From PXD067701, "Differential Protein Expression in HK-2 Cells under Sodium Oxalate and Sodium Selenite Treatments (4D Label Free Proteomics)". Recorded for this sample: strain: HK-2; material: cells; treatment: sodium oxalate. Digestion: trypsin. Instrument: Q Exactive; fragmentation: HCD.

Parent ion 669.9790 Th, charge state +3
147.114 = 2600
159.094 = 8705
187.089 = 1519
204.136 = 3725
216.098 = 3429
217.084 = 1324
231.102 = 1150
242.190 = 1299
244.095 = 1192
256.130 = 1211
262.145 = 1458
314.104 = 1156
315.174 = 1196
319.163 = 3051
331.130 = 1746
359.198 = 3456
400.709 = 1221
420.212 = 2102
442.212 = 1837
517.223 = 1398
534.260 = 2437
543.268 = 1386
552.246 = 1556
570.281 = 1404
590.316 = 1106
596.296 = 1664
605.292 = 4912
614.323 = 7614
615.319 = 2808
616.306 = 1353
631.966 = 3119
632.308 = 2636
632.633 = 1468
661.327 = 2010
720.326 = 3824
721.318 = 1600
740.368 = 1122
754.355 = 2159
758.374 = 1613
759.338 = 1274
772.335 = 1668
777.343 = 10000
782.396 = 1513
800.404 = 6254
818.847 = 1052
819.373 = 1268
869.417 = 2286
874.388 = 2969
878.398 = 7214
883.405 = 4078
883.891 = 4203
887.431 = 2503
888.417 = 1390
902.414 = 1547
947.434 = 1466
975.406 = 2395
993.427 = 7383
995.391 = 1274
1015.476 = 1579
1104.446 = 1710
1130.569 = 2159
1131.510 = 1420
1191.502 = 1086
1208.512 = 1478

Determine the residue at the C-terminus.
It is lysine (K).

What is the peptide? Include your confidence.
KTEPSAWSQDTGDANTN[+0.9840]GK
Chance of being right: 0.99
Alternative assignments: none

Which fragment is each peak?
  147.114 y1
  159.094 imm. W
  204.136 y2
  216.098 internal-SQ
  217.084 internal-DT
  244.095 internal-QD
  256.130 internal-PSA
  319.163 y3
  331.130 internal-SQD
  359.198 b3
  400.709 b7^2
  420.212 y4
  442.212 internal-PSAW
  517.223 y5-NH3
  534.260 y5
  543.268 b5
  552.246 y11-H2O^2
  596.296 b6-H2O
  605.292 y6
  614.323 b6
  720.326 y7
  759.338 y8-H2O
  777.343 y8
  782.396 b7-H2O
  800.404 b7
  869.417 b8-H2O
  878.398 y9
  887.431 b8
  975.406 y10-H2O
  993.427 y10
  1015.476 b9
  1104.446 y11-NH3
  1191.502 y12-NH3
  1208.512 y12

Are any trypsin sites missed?
1 altogether: after K1.

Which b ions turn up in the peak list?
b3, b5, b6, b7, b8 and b9.

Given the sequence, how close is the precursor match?
m/z calculated: 669.9679. Resulting error: +16.6 ppm.